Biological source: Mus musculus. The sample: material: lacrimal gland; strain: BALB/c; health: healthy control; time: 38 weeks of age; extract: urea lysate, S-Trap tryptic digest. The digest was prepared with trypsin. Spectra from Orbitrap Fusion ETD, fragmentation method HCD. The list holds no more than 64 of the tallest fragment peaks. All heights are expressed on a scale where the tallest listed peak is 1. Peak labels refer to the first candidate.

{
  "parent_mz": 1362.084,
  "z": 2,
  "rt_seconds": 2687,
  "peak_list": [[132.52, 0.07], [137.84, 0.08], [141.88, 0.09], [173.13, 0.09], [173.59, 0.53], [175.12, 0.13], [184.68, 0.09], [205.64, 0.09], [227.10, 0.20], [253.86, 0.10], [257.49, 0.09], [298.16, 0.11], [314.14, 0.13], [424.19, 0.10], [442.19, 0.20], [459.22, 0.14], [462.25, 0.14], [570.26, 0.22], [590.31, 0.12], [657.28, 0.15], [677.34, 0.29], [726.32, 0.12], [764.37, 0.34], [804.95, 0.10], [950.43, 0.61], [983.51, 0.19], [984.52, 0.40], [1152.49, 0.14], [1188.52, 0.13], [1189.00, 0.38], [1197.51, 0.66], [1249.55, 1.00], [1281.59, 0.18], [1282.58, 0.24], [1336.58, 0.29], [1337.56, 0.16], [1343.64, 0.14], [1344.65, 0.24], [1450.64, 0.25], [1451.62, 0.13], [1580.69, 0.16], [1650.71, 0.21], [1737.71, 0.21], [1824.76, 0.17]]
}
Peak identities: y1 +R = 175.12, y3 +TW = 462.25, y4 +Q = 590.31, y5 +S = 677.34, y6 +S = 764.37, y8 +GE = 950.43, y10 +SD = 1152.49, y11 +P = 1249.55, y12 +S = 1336.58, y13 +N = 1450.64, y15 +AE = 1650.71, y17 +SS = 1824.76, y22++ = 1197.51, y22-NH3++ = 1189.00, a2 = 173.13, int(EP) = 227.10, int(PES) = 314.14, int(PESQ) = 442.19, int(PESQQS) = 657.28
Hits: {"SLEPESQQSSAENSPSDGESSQTWR": 0.99}
Matched intensity: 57%
Bonds covered: 13 of 24
Source protein: Protein HID1 (Hid1, Q8R1F6)
Location: 640-664
Neutral mass: 2722.153 Da
Order not fixed by the main ion series: S1-E3, P4-Q8, A11-E12, S16-D17, G18-E19, T23-W24